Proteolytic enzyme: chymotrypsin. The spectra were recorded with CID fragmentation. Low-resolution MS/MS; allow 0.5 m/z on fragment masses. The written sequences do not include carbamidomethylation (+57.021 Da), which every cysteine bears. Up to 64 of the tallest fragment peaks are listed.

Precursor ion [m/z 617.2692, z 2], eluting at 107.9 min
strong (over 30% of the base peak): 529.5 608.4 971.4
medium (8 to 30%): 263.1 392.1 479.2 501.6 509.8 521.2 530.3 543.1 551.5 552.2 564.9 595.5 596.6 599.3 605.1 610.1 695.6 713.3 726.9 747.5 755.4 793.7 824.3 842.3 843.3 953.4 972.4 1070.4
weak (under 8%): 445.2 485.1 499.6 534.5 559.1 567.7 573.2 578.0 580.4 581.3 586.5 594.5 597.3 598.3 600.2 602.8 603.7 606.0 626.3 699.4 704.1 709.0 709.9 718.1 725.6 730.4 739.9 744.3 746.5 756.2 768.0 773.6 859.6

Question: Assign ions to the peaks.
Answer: y2 263.1, y3 392.1, b4 479.2, y4 521.2, a5 598.3, parent-18^2+ 608.4, b5 626.3, b6 713.3, y6 755.4, y6 isotope 756.2, b7-18 824.3, b7 842.3, b7 isotope 843.3, b8-18 953.4, b8 971.4, b8 isotope 972.4, y9 1070.4

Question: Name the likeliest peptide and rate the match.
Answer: YSVEFSEEPF
How sure: 0.99

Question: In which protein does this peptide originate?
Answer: Lysosomal alpha-glucosidase (GAA, P10253), residues 209 to 218.

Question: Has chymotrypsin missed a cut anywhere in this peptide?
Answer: Missed cleavage count: 2; located after Y1 and F5.